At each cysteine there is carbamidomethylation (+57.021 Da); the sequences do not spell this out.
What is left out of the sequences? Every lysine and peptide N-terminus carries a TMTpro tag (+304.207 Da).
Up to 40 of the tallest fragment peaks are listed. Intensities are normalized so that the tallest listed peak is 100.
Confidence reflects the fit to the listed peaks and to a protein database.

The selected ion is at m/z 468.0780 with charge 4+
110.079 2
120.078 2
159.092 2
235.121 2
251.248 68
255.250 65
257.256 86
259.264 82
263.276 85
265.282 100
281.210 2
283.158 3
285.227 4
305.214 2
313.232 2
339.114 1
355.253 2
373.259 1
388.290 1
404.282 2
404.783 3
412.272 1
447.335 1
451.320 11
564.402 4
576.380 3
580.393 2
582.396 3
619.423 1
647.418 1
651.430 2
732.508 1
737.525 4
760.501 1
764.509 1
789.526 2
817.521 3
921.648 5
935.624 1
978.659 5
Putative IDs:
- KALGITLIK - fairly confident, 90%
PTMs: only the fixed ones | Calculated mass: 1868.2644 Da | Precursor error: +9.9 ppm | Intensity explained: 6% | Bond coverage: 6 of 8
Explained peaks:
mz,ion
451.32,y1
564.40,y2
737.53,b1
404.78,b2^2
921.65,b3
978.66,b4
305.21,tag ion

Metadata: Organism: Cricetulus griseus. Experimental condition: run type: fraction series; strain: CHO-K1 GS; material: cells; extract: tryptic peptides, high pH reversed-phase fraction; fraction: fraction 4. Digestion: trypsin. Mass spectrometer: timsTOF Pro.